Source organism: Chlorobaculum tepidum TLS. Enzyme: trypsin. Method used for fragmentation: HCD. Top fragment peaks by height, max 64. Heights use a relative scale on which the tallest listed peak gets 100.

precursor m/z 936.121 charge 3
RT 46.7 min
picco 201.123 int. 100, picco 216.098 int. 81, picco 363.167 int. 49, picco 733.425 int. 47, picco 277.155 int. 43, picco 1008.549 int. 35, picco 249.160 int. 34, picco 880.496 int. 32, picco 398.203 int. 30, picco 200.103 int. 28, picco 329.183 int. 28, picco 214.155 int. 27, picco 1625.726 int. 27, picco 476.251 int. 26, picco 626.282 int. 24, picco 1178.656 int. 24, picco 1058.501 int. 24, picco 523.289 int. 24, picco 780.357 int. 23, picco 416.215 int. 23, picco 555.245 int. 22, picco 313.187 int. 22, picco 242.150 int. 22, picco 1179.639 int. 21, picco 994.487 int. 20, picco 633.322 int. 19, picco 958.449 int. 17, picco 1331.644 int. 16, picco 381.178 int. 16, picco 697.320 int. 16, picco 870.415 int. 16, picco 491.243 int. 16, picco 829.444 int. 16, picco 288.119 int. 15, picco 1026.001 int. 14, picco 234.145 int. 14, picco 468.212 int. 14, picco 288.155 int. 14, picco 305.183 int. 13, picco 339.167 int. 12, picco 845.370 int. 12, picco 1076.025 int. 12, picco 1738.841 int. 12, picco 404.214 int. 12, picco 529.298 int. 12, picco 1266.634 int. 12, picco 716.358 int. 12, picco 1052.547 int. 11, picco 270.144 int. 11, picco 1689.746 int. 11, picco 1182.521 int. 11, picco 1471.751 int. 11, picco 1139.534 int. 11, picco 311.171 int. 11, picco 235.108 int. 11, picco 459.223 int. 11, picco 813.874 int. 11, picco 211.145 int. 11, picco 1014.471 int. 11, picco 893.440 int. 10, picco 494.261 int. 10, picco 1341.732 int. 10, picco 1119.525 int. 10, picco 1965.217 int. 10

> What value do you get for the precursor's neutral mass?
M = (m/z − 1.00728) × 3 = 2805.341 Da.

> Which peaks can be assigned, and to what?
b2 201.123, y2 234.145, b3-H2O 270.144, b3 288.155, internal-LSQ-H2O 311.171, internal-AQL 313.187, internal-LSQ 329.183, y3-H2O 363.167, y3 381.178, b4-H2O 398.203, y4-CH4SO 404.214, b4 416.215, y4 468.212, internal-QIYA 476.251, y5-CH4SO 491.243, b5 529.298, y5 555.245, y6 626.282, y7-CH4SO 633.322, y7 697.320, y8-CH4SO 780.357, y16²⁺ 845.370, y9-CH4SO 893.440, y18²⁺ 958.449, y10-CH4SO 994.487, y21²⁺ 1139.534, y13-CH4SO 1266.634, y16-CH4SO 1625.726, y16 1689.746

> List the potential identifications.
{"SLSQIYAQLIDDESGKTLM[Oxidation]AASSM[Oxidation]SK": "confident"}

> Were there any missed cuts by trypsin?
1 (after K16).

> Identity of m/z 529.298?
m/z 529.298 is assigned as b5, that is, the first 5 residues (SLSQI), charge 1+.